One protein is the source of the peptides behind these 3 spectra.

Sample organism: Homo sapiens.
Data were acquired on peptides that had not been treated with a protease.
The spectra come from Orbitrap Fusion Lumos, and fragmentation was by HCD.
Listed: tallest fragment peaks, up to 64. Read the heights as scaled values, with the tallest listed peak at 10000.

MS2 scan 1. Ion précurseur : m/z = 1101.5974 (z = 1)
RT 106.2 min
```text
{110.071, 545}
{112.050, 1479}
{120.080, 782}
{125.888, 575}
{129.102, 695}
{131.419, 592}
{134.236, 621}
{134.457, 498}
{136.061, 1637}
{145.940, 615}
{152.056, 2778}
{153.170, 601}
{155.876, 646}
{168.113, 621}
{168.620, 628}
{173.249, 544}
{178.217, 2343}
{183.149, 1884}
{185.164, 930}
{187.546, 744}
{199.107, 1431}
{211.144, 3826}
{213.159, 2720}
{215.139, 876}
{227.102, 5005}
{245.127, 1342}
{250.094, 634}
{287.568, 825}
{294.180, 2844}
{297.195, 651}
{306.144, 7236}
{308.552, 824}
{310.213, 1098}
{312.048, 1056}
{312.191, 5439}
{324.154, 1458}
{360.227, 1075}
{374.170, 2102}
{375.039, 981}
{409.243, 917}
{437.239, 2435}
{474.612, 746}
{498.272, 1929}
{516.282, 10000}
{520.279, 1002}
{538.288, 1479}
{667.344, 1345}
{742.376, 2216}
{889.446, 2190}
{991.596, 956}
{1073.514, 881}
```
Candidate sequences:
1. VLFPEPLTW	0.99
Assignments:
```text
{110.071, 545} "n/a"
{112.050, 1479} "n/a"
{120.080, 782} "imm F"
{125.888, 575} "n/a"
{129.102, 695} "n/a"
{131.419, 592} "n/a"
{134.236, 621} "n/a"
{134.457, 498} "n/a"
{136.061, 1637} "n/a"
{145.940, 615} "n/a"
{152.056, 2778} "n/a"
{153.170, 601} "n/a"
{155.876, 646} "n/a"
{168.113, 621} "n/a"
{168.620, 628} "n/a"
{173.249, 544} "n/a"
{178.217, 2343} "n/a"
{183.149, 1884} "n/a"
{185.164, 930} "a2"
{187.546, 744} "n/a"
{199.107, 1431} "n/a"
{211.144, 3826} "n/a"
{213.159, 2720} "b2"
{215.139, 876} "n/a"
{227.102, 5005} "n/a"
{245.127, 1342} "n/a"
{250.094, 634} "n/a"
{287.568, 825} "n/a"
{294.180, 2844} "internal-PLT-H2O"
{297.195, 651} "n/a"
{306.144, 7236} "y2"
{308.552, 824} "n/a"
{310.213, 1098} "n/a"
{312.048, 1056} "n/a"
{312.191, 5439} "internal-PLT"
{324.154, 1458} "internal-PEP"
{360.227, 1075} "b3"
{374.170, 2102} "internal-FPE"
{375.039, 981} "n/a"
{409.243, 917} "n/a"
{437.239, 2435} "internal-PEPL"
{474.612, 746} "n/a"
{498.272, 1929} "y4-H2O"
{516.282, 10000} "y4"
{520.279, 1002} "n/a"
{538.288, 1479} "internal-PEPLT"
{667.344, 1345} "n/a"
{742.376, 2216} "y6"
{889.446, 2190} "y7"
{991.596, 956} "n/a"
{1073.514, 881} "n/a"
```

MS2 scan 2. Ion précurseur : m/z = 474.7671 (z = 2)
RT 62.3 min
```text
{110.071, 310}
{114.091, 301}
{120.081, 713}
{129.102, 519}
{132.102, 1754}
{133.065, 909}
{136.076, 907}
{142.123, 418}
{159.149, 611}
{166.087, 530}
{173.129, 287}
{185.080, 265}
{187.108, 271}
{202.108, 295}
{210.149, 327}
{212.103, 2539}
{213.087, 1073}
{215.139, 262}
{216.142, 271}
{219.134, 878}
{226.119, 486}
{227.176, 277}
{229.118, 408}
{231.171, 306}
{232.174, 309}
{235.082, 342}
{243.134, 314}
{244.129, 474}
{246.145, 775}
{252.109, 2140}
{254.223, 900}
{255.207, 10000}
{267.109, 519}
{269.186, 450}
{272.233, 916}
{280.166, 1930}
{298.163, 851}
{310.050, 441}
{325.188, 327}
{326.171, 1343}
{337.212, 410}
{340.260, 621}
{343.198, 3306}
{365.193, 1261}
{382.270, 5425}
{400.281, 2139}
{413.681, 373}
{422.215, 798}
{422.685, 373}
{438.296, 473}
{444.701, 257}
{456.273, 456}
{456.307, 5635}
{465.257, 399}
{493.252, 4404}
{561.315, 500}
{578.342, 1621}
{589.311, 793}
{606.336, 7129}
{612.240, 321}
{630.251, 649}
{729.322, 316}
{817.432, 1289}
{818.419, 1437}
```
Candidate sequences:
1. NHLGALPNI	0.99
Assignments:
```text
{110.071, 310} "imm H"
{114.091, 301} "y1-H2O"
{120.081, 713} "n/a"
{129.102, 519} "n/a"
{132.102, 1754} "y1"
{133.065, 909} "n/a"
{136.076, 907} "n/a"
{142.123, 418} "n/a"
{159.149, 611} "n/a"
{166.087, 530} "n/a"
{173.129, 287} "n/a"
{185.080, 265} "n/a"
{187.108, 271} "n/a"
{202.108, 295} "n/a"
{210.149, 327} "n/a"
{212.103, 2539} "n/a"
{213.087, 1073} "n/a"
{215.139, 262} "n/a"
{216.142, 271} "n/a"
{219.134, 878} "n/a"
{226.119, 486} "n/a"
{227.176, 277} "n/a"
{229.118, 408} "y2-NH3"
{231.171, 306} "n/a"
{232.174, 309} "n/a"
{235.082, 342} "b2-NH3"
{243.134, 314} "n/a"
{244.129, 474} "n/a"
{246.145, 775} "y2"
{252.109, 2140} "b2"
{254.223, 900} "n/a"
{255.207, 10000} "n/a"
{267.109, 519} "n/a"
{269.186, 450} "n/a"
{272.233, 916} "n/a"
{280.166, 1930} "n/a"
{298.163, 851} "n/a"
{310.050, 441} "n/a"
{325.188, 327} "y3-H2O"
{326.171, 1343} "y3-NH3"
{337.212, 410} "n/a"
{340.260, 621} "n/a"
{343.198, 3306} "y3"
{365.193, 1261} "b3"
{382.270, 5425} "n/a"
{400.281, 2139} "n/a"
{413.681, 373} "n/a"
{422.215, 798} "b4"
{422.685, 373} "n/a"
{438.296, 473} "n/a"
{444.701, 257} "n/a"
{456.273, 456} "n/a"
{456.307, 5635} "n/a"
{465.257, 399} "a5"
{493.252, 4404} "b5"
{561.315, 500} "n/a"
{578.342, 1621} "a6"
{589.311, 793} "b6-NH3"
{606.336, 7129} "b6"
{612.240, 321} "n/a"
{630.251, 649} "n/a"
{729.322, 316} "n/a"
{817.432, 1289} "b8"
{818.419, 1437} "n/a"
```

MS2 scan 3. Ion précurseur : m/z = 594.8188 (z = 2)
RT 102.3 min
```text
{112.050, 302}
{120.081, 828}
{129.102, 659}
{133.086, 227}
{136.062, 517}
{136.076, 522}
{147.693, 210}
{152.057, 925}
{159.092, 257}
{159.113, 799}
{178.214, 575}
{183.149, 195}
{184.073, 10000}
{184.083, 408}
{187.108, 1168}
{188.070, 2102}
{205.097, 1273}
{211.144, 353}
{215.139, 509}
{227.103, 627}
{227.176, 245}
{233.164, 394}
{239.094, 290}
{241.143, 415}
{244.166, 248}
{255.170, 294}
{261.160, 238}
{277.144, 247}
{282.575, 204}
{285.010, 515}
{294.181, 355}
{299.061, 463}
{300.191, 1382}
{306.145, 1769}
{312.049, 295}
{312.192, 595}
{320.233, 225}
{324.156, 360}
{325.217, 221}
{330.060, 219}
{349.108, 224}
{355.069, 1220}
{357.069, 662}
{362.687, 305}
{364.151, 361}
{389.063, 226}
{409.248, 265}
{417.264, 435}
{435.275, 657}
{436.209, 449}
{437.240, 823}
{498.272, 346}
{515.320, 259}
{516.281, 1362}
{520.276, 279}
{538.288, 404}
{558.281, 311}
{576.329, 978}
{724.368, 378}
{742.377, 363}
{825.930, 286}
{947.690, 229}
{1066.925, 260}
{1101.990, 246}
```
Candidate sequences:
1. SVLFPEPLTW	0.99
Assignments:
```text
{112.050, 302} "n/a"
{120.081, 828} "imm F"
{129.102, 659} "n/a"
{133.086, 227} "n/a"
{136.062, 517} "n/a"
{136.076, 522} "n/a"
{147.693, 210} "n/a"
{152.057, 925} "n/a"
{159.092, 257} "imm W"
{159.113, 799} "a2"
{178.214, 575} "n/a"
{183.149, 195} "n/a"
{184.073, 10000} "n/a"
{184.083, 408} "n/a"
{187.108, 1168} "b2"
{188.070, 2102} "n/a"
{205.097, 1273} "y1"
{211.144, 353} "n/a"
{215.139, 509} "n/a"
{227.103, 627} "n/a"
{227.176, 245} "n/a"
{233.164, 394} "n/a"
{239.094, 290} "n/a"
{241.143, 415} "n/a"
{244.166, 248} "n/a"
{255.170, 294} "n/a"
{261.160, 238} "n/a"
{277.144, 247} "n/a"
{282.575, 204} "n/a"
{285.010, 515} "n/a"
{294.181, 355} "internal-PLT-H2O"
{299.061, 463} "n/a"
{300.191, 1382} "b3"
{306.145, 1769} "y2"
{312.049, 295} "n/a"
{312.192, 595} "internal-PLT"
{320.233, 225} "n/a"
{324.156, 360} "internal-PEP"
{325.217, 221} "n/a"
{330.060, 219} "n/a"
{349.108, 224} "n/a"
{355.069, 1220} "n/a"
{357.069, 662} "n/a"
{362.687, 305} "n/a"
{364.151, 361} "n/a"
{389.063, 226} "n/a"
{409.248, 265} "n/a"
{417.264, 435} "n/a"
{435.275, 657} "n/a"
{436.209, 449} "n/a"
{437.240, 823} "internal-PEPL"
{498.272, 346} "y4-H2O"
{515.320, 259} "n/a"
{516.281, 1362} "y4"
{520.276, 279} "n/a"
{538.288, 404} "internal-PEPLT"
{558.281, 311} "n/a"
{576.329, 978} "n/a"
{724.368, 378} "y6-H2O"
{742.377, 363} "y6"
{825.930, 286} "n/a"
{947.690, 229} "n/a"
{1066.925, 260} "n/a"
{1101.990, 246} "n/a"
```

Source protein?
Monoacylglycerol lipase ABHD2 (ABHD2, P08910).

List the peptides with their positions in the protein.
NHLGALPNI (161-169), SVLFPEPLTW (383-392), VLFPEPLTW (384-392).

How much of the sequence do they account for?
19 of 425 residues covered (4%).